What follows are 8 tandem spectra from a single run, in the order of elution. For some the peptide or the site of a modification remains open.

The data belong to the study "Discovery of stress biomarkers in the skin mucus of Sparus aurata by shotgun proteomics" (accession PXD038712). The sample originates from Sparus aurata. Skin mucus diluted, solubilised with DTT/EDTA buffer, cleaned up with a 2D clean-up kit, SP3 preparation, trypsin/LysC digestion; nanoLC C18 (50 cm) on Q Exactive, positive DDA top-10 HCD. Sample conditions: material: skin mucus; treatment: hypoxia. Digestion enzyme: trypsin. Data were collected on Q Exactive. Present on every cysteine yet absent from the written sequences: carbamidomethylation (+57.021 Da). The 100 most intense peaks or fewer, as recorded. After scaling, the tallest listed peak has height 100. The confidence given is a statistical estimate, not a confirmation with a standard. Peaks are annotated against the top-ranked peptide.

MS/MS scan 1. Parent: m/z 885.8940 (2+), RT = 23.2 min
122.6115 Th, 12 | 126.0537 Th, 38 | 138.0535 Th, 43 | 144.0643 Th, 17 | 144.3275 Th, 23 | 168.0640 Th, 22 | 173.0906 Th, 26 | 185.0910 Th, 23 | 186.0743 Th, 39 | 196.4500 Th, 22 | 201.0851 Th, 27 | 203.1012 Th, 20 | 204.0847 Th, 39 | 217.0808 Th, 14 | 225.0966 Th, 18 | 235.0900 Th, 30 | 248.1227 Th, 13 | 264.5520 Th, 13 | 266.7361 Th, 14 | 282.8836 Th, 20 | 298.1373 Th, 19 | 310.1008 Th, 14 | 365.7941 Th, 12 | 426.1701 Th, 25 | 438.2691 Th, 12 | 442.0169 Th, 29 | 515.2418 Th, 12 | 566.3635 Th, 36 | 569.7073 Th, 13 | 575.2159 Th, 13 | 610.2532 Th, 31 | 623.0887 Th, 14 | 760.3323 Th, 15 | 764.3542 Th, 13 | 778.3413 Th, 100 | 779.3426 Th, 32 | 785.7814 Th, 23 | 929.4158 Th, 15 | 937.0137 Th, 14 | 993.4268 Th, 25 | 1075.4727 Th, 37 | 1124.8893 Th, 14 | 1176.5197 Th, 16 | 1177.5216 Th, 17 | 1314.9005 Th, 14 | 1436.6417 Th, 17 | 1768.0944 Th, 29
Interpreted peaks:
235.0900  y2 +TD
993.4268  y10
225.0966  b2 +HS
426.1701  b4 +SN
610.2532  b6 +PS
778.3413  b8 +PA
1075.4727  b11 +PAE
1176.5197  b12 +T
217.0808  y2-18
760.3323  b8-18
298.1373  int PAE
779.3426  b8 13C
1177.5216  b12 13C
Likeliest peptide: HSSNPSPAPAETGTTTTD (90%)
Modifications: none; Error: +1.7 ppm; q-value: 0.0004; Source protein: Rho GTPase activating protein 27, like (arhgap27l, A0A671WHQ9); Organism: Sparus aurata; Order not fixed by the main ion series: H1-S2, S3-N4, P5-S6, P7-A8, P9-E11, G13-T16, T17-D18

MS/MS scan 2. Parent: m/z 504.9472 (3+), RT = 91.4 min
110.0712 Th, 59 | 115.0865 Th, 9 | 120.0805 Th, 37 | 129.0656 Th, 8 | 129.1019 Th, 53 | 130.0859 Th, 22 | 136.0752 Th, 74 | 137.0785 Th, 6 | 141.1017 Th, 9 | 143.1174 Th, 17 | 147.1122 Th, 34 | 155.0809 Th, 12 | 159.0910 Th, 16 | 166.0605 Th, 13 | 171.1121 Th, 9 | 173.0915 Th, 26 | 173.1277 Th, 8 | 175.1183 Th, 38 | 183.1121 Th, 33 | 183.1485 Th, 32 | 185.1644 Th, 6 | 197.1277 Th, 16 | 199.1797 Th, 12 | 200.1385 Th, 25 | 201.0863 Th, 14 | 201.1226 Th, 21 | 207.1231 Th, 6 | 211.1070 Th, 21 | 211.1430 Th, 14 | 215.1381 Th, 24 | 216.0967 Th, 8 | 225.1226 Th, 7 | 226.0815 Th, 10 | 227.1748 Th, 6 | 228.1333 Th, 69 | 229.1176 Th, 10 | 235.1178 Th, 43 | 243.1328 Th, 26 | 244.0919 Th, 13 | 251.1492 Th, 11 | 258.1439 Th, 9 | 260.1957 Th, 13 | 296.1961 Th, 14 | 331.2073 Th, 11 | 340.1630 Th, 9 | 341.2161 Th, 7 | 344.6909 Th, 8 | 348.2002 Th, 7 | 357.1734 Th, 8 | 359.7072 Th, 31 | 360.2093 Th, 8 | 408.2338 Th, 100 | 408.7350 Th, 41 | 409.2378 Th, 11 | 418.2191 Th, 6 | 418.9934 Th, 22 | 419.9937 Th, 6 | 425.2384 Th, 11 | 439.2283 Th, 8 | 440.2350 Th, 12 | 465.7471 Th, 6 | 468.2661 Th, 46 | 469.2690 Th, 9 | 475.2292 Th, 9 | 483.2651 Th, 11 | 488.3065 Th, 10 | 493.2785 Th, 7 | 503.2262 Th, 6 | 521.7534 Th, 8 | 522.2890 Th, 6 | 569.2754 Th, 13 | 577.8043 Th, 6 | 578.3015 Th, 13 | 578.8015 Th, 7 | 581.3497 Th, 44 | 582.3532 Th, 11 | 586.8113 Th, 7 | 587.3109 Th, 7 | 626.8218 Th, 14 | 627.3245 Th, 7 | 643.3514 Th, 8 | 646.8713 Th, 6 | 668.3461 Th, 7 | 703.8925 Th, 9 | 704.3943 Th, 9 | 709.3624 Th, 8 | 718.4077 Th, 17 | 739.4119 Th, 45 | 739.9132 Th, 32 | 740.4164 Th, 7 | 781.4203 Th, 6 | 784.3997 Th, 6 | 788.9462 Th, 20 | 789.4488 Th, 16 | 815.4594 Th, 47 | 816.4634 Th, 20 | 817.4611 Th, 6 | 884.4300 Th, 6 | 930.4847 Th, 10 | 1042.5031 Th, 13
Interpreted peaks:
175.1183  y1 +R
331.2073  y3 +GV
468.2661  y4 +H
581.3497  y5 +I
718.4077  y6 +H
359.7072  y6^2
815.4594  y7 +P
408.2338  y7^2
930.4847  y8 +D
465.7471  y8^2
522.2890  y9^2 +I
586.8113  y10^2 +E
643.3514  y11^2 +L
228.1333  b2 +LN
341.2161  b3 +L
577.8043  y10-18^2
578.3015  y10-17^2
211.1070  b2-17
200.1385  a2
348.2002  int PHI
357.1734  int NLE
110.0712  imm. H
360.2093  y6^2 13C
408.7350  y7^2 13C
409.2378  y7^2 13C2
469.2690  y4 13C
578.8015  y10-17^2 13C
582.3532  y5 13C
587.3109  y10^2 13C
816.4634  y7 13C
817.4611  y7 13C2
Likeliest peptide: LNLEIDPHIHGVR (99%)
Modifications: none; Error: -0.7 ppm; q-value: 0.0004; Source protein: Keratin 4 (LOC115583917, A0A671XAX9); Organism: Sparus aurata; Order not fixed by the main ion series: L1-N2, G11-V12

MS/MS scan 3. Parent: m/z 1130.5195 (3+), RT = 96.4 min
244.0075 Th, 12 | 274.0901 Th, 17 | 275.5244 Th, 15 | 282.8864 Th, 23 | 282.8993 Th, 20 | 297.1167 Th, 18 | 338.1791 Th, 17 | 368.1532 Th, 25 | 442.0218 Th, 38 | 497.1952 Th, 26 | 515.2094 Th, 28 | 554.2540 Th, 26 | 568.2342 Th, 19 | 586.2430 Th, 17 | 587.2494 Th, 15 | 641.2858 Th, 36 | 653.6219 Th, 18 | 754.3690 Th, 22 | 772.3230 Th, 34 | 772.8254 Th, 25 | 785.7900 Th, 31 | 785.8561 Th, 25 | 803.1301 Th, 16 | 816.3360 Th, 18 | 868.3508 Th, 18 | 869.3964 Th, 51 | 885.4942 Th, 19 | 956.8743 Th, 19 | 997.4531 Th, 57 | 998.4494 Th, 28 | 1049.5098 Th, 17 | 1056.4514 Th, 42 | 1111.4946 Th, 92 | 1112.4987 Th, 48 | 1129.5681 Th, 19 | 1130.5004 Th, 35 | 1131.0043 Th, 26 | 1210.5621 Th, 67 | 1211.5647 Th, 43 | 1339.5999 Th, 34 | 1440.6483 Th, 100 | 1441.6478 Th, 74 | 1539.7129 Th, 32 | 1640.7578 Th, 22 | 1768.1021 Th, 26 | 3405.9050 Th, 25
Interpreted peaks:
338.1791  y2 +YR
554.2540  y4 +SE
641.2858  y5 +S
754.3690  y6 +L
869.3964  y7 +D
997.4531  y9 +GA
1111.4946  y10 +N
1210.5621  y11 +V
1339.5999  y12 +E
1440.6483  y13 +T
1539.7129  y14 +V
1640.7578  y15 +T
515.2094  b6
586.2430  b7 +A
1056.4514  b12
297.1167  b4-18
368.1532  b5-18
497.1952  b6-18
568.2342  b7-18
1130.5004  prec^3
998.4494  y9 13C
1112.4987  y10 13C
1211.5647  y11 13C
1441.6478  y13 13C
Likeliest peptide: EGGAAEAGQDAVESSTTSTTVTEVNGADLSSEYR (90%)
Modifications: none; Error: +10.0 ppm; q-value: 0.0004; Source protein: Uncharacterized LOC115578787 (LOC115578787, A0A671VS94); Organism: Sparus aurata; Order not fixed by the main ion series: E1-E6, G8-V12, E13-T19, G26-A27, S31-E32, Y33-R34

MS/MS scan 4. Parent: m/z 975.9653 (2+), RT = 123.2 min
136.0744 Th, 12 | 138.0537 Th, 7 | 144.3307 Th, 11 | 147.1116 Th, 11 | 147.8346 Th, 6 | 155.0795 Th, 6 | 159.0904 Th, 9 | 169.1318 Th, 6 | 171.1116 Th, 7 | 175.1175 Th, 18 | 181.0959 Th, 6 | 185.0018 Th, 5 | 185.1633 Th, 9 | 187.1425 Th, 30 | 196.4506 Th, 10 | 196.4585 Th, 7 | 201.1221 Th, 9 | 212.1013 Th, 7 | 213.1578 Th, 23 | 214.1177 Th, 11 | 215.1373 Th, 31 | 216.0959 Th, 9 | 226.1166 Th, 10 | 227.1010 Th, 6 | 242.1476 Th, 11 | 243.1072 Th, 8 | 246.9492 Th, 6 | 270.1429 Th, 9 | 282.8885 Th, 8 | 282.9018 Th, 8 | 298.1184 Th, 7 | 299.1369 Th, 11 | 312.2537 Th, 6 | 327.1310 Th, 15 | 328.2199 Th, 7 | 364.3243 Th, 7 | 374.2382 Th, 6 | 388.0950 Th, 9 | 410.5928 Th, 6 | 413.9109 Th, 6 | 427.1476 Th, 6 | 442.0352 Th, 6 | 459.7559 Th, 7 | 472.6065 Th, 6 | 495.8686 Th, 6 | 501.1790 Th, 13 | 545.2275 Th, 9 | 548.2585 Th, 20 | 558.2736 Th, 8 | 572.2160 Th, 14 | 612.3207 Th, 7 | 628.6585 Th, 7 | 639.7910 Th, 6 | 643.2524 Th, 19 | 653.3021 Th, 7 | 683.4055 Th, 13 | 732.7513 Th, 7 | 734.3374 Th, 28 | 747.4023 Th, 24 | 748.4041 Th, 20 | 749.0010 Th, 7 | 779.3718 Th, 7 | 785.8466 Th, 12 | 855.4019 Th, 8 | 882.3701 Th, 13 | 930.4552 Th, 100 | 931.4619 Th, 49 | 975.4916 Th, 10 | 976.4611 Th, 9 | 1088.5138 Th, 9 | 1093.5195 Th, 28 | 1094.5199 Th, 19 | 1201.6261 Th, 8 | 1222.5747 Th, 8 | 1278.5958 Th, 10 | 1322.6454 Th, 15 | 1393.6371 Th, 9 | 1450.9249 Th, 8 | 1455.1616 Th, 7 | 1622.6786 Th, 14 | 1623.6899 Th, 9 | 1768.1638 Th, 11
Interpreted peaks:
175.1175  y1 +R
548.2585  y4 +MNQ
734.3374  y5 +W
930.4552  y7 +PV
1093.5195  y8 +Y
1278.5958  y10 +GQ
1622.6786  y13 +DDN
215.1373  b2 +TL
328.2199  b3 +L
558.2736  b5 +DD
187.1425  a2
136.0744  imm. Y
159.0904  imm. W
931.4619  y7 13C
1094.5199  y8 13C
1623.6899  y13 13C
Likeliest peptide: TLLDDNGQYPVWMNQR as its M+1 isotope (98%)
Modifications: none; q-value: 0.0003; Source protein: Protein LLP homolog (llph, A0A671VXZ6); Organism: Sparus aurata; Order not fixed by the main ion series: T1-L2, G7-Q8, P10-V11, M13-Q15

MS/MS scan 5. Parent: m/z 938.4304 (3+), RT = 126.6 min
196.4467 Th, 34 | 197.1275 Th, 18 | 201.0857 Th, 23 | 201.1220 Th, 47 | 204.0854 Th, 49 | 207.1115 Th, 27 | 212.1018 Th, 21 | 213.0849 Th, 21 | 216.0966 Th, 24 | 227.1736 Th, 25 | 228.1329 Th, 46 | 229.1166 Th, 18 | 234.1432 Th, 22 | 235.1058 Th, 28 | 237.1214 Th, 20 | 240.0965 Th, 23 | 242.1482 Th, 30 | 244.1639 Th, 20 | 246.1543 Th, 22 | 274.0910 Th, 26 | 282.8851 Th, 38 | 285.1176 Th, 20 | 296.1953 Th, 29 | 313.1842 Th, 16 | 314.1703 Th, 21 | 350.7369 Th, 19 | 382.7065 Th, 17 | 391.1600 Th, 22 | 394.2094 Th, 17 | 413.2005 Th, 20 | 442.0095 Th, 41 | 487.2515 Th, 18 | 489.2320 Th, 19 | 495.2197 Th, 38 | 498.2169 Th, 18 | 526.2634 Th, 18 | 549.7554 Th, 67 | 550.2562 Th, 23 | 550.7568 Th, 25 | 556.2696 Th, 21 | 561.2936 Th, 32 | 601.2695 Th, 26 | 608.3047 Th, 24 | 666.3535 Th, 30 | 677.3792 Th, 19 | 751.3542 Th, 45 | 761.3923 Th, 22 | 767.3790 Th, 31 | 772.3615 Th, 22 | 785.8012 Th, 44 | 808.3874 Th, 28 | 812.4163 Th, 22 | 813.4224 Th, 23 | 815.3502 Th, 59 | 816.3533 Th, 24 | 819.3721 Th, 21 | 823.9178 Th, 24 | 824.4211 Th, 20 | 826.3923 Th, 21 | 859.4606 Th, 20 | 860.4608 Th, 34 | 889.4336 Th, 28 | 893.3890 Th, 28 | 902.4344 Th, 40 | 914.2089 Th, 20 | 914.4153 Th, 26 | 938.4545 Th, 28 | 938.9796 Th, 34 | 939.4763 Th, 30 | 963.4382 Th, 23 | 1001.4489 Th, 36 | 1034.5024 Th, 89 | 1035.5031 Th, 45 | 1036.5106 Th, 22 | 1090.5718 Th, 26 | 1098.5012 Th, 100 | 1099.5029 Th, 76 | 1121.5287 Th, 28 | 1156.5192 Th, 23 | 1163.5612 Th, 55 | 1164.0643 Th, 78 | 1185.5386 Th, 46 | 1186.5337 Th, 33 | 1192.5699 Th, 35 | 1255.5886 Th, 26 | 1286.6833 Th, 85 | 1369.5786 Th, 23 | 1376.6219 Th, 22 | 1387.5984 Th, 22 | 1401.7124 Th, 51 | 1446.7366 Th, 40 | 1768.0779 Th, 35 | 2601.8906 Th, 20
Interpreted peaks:
246.1543  y2 +AR
815.3502  y7
914.4153  y8 +V
1001.4489  y9 +S
1098.5012  y10 +P
549.7554  y10^2
1185.5386  y11 +S
1387.5984  y13 +MA
235.1058  b2 +SF
808.3874  b8
751.3542  y7-64
1034.5024  y10-64
1121.5287  y11-64
1192.5699  y12-64
391.1600  b4-18
889.4336  b9-18
207.1115  a2
550.2562  y10^2 13C
550.7568  y10^2 13C2
816.3533  y7 13C
1035.5031  y10-64 13C
1036.5106  y10-64 13C2
1099.5029  y10 13C
1186.5337  y11 13C
Likeliest peptide: SFSSQSAIVGSRMSMASPSVGSMFM[+15.9949]AR as its M+1 isotope (45%); else SFSSQSAIVGSRMSMASPSVGSM[+15.9949]FMAR as its M+1 isotope (40%)
Source protein: Keratin 5 (LOC115584555, A0A671UA90); Organism: Sparus aurata

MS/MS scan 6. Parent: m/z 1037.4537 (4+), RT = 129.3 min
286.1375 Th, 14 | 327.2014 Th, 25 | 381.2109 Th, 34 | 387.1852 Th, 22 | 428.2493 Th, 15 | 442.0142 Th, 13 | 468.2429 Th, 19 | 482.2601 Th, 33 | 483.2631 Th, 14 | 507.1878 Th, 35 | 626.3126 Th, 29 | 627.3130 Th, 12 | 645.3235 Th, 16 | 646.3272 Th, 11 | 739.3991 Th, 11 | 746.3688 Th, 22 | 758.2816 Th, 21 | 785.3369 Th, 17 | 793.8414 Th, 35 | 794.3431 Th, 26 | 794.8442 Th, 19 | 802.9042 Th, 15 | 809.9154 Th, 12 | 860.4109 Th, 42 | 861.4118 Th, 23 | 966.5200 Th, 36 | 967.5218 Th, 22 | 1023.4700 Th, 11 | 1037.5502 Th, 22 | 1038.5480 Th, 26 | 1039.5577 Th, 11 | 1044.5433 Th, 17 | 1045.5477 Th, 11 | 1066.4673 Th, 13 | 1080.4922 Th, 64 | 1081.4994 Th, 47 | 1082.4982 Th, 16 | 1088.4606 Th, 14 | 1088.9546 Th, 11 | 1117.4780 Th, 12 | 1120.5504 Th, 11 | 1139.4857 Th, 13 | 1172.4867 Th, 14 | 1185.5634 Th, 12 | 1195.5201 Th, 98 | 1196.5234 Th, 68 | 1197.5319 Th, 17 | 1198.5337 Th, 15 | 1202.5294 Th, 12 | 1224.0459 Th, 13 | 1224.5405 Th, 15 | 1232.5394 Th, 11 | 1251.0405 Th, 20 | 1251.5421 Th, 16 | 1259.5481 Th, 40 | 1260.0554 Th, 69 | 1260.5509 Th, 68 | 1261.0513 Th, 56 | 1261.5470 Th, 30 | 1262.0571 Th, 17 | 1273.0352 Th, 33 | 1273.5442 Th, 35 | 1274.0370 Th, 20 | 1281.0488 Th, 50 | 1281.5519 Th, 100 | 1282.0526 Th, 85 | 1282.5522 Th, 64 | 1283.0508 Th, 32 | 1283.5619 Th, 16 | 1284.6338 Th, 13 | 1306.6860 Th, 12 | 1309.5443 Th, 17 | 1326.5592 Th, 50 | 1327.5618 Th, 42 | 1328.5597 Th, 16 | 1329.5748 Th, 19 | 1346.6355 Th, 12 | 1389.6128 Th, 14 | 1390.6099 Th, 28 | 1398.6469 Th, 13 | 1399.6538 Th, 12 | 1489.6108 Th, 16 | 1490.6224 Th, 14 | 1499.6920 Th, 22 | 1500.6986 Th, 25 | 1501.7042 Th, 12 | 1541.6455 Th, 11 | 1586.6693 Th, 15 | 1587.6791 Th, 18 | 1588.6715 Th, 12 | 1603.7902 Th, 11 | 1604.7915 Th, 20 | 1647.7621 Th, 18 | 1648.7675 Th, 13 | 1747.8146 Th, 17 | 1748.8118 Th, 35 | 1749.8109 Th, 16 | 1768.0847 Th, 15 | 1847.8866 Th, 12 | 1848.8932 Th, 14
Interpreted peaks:
381.2109  y3 +FSK
482.2601  y4 +T
645.3235  y5 +Y
746.3688  y6 +T
860.4109  y7 +N
1023.4700  y8 +Y
1080.4922  y9 +G
1195.5201  y10 +D
1326.5592  y11 +M
1489.6108  y12 +Y
1586.6693  y13 +P
793.8414  y13^2
1172.4867  y21^2
286.1375  b3 +GDL
387.1852  b4 +T
1232.5394  b12
1389.6128  b13 +R[+0.9840]
1281.0488  b25^2
1329.5748  b26^2 +P
1309.5443  y11-17
785.3369  y13-17^2
1587.6791  b15-18
507.1878  int DPYM
483.2631  y4 13C
646.3272  y5 13C
794.3431  y13^2 13C
794.8442  y13^2 13C2
861.4118  y7 13C
1081.4994  y9 13C
1082.4982  y9 13C2
1196.5234  y10 13C
1197.5319  y10 13C2
1198.5337  y10 13C3
1281.5519  b25^2 13C
1282.0526  b25^2 13C2
1282.5522  b25^2 13C3
1327.5618  y11 13C
1328.5597  y11 13C2
1490.6224  y12 13C
1588.6715  b15-18 13C
Likeliest peptide: GDLTGGMTQHYAR[+0.9840]SEVVHGGGNGYDPYMDGYNTYTFSK (40%)

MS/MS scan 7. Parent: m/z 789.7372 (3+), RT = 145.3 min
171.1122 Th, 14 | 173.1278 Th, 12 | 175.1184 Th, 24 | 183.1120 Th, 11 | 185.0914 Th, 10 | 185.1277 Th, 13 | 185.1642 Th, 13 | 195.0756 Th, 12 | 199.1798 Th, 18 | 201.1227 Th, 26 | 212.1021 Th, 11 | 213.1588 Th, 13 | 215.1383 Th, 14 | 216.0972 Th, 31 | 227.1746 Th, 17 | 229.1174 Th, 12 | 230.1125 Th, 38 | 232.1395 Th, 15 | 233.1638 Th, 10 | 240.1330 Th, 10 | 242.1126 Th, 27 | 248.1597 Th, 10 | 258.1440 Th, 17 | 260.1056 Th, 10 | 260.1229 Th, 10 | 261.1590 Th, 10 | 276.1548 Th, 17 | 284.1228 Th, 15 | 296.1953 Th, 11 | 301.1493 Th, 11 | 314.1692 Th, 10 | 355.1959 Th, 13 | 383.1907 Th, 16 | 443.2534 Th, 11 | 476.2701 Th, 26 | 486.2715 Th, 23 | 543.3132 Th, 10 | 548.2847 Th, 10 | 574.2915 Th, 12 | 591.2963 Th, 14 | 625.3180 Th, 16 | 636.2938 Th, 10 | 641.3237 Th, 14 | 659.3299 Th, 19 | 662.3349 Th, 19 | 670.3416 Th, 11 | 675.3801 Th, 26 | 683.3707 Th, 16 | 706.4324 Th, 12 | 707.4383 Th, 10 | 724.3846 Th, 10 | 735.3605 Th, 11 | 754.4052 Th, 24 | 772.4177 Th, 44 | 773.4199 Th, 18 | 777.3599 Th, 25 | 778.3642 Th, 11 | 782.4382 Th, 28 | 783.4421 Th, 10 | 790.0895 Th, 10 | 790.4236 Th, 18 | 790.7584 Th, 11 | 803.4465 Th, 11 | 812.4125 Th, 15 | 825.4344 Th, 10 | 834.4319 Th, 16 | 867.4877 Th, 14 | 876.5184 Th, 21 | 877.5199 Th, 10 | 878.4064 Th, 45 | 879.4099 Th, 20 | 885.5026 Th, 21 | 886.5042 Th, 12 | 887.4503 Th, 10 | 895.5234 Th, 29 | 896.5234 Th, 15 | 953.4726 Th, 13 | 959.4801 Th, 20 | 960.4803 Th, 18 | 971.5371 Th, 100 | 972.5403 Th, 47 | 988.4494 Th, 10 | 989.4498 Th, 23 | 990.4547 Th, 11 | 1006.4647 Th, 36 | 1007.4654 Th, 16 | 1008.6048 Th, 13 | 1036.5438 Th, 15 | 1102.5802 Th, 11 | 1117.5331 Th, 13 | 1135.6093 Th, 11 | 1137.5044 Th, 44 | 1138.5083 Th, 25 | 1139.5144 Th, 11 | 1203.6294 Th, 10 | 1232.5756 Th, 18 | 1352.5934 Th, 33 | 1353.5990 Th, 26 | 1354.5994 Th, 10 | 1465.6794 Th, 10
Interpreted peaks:
276.1548  y2 +EK
476.2701  y4 +TV
591.2963  y5 +D
662.3349  y6 +A
777.3599  y7 +D
878.4064  y8 +T
1006.4647  y9 +Q
230.1125  b2 +TQ
301.1493  b3 +A
659.3299  b7
772.4177  b8 +L
885.5026  b9 +L
258.1440  y2-18
988.4494  y9-18
212.1021  b2-18
284.1228  b3-17
641.3237  b7-18
754.4052  b8-18
867.4877  b9-18
773.4199  b8 13C
778.3642  y7 13C
879.4099  y8 13C
886.5042  b9 13C
989.4498  y9-18 13C
990.4547  y9-18 13C2
1007.4654  y9 13C
Likeliest peptide: TQASSLALLISQM[+15.9949]QTDADTVEK as its M+1 isotope (90%)
Modifications: oxidation on M13; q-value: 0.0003; Source protein: Envoplakin a (evpla, A0A671YGU6); Organism: Sparus aurata; Order not fixed by the main ion series: T1-Q2, S4-A7, I10-M13, T19-V20, E21-K22

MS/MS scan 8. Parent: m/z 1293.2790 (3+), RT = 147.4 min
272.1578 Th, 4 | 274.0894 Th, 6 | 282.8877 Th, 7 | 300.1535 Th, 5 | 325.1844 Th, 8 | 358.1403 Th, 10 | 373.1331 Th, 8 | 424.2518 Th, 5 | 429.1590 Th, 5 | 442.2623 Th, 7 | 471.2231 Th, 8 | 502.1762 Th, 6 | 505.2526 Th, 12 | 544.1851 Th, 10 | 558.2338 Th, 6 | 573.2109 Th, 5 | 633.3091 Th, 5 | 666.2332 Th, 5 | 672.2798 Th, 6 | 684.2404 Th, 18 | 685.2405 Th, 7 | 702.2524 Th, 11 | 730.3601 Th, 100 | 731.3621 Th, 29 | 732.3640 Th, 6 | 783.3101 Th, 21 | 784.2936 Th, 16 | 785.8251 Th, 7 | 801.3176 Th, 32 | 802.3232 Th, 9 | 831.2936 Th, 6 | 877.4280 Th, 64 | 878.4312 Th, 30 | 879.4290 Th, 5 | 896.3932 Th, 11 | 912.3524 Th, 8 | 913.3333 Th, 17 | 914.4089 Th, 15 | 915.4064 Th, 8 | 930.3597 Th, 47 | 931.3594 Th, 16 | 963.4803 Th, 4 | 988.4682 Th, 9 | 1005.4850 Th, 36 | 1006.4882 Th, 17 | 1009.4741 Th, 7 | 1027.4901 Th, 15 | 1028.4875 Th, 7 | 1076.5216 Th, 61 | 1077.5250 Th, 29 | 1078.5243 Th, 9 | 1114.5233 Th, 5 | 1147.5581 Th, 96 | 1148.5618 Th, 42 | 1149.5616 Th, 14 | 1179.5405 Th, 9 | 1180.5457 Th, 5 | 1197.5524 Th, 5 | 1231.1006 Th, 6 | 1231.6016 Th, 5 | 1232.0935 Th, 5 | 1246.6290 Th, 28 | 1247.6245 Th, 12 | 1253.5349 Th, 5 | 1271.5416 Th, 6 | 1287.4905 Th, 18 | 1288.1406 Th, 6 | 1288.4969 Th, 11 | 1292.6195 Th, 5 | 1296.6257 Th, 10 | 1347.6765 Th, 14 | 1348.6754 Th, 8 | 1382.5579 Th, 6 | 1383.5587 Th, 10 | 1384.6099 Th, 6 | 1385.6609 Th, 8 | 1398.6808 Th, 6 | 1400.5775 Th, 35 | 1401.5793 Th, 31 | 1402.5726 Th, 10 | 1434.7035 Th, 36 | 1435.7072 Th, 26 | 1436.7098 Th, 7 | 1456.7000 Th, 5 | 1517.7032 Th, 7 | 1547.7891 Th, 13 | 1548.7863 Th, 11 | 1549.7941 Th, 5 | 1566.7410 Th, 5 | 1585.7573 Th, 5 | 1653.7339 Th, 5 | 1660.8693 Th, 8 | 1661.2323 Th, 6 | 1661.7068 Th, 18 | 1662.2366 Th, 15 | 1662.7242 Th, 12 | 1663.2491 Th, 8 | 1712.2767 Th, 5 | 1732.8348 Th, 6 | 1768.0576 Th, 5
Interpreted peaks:
505.2526  y4
633.3091  y6 +GA
730.3601  y7 +P
877.4280  y8 +F
1005.4850  y9 +Q
1076.5216  y10 +A
1147.5581  y11 +A
1246.6290  y12 +V
1347.6765  y13 +T
1434.7035  y14 +S
1547.7891  y15 +L
1660.8693  y16 +L
300.1535  b3 +VAE
558.2338  b5 +EE
672.2798  b6 +N
801.3176  b7 +E
930.3597  b8 +E
1287.4905  b11 +PME
1400.5775  b12 +I
988.4682  y9-17
783.3101  b7-18
784.2936  b7-17
912.3524  b8-18
913.3333  b8-17
1382.5579  b12-18
1383.5587  b12-17
272.1578  a3
358.1403  int EPM
373.1331  int EEN
471.2231  int PMEI
502.1762  int EEEN
731.3621  y7 13C
732.3640  y7 13C2
802.3232  b7 13C
878.4312  y8 13C
879.4290  y8 13C2
931.3594  b8 13C
1006.4882  y9 13C
1077.5250  y10 13C
1078.5243  y10 13C2
1148.5618  y11 13C
1149.5616  y11 13C2
1247.6245  y12 13C
1288.4969  b11 13C
1348.6754  y13 13C
1401.5793  b12 13C
1402.5726  b12 13C2
1435.7072  y14 13C
1436.7098  y14 13C2
1548.7863  y15 13C
1549.7941  y15 13C2
Likeliest peptide: VAEEENEEPMEIP[+15.9949]SEDDGTVLLSTVAAQFPGACGLR as its M+1 isotope (90%)
Modifications: oxidation on P13; Source protein: TAR DNA-binding protein 43 (TARDBP, A0A671WC67); Organism: Sparus aurata; Order not fixed by the main ion series: V1-E3, P9-E11, P13-V20, G31-A32, C33-R36